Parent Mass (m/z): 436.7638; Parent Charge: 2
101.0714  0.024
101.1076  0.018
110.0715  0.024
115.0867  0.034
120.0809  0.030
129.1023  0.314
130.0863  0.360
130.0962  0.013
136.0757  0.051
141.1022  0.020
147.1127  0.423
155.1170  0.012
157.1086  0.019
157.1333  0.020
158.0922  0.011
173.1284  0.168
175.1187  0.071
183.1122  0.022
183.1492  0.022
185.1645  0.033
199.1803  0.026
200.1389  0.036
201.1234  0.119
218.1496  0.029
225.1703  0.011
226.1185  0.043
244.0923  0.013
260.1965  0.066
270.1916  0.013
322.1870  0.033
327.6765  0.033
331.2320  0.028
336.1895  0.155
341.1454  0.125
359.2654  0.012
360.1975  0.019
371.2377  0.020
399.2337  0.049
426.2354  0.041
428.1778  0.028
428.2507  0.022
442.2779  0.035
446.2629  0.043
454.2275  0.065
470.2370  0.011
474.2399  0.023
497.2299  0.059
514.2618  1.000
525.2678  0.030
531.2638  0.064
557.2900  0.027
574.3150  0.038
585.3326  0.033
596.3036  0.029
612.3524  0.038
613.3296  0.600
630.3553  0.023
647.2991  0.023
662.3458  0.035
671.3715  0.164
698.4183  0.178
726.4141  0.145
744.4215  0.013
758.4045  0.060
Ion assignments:
101.1076 K immonium
129.1023 y1-H2O
130.0863 y1-NH3
147.1127 y1
260.1965 y2
270.1916 b2
359.2654 y3
371.2377 a3
399.2337 b3
428.2507 precursor-NH3 2+
497.2299 b4-NH3
514.2618 b4
585.3326 a5
596.3036 b5-NH3
613.3296 b5
698.4183 a6
726.4141 b6
Possible peptides:
  RLEDVIK: 99%
Modified residues: none
Backbone bonds with an ion: 5 of 6

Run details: The sample material stems from Drosophila melanogaster. Cleaved with trypsin. MS2 spectra: HCD, acquired on Q Exactive.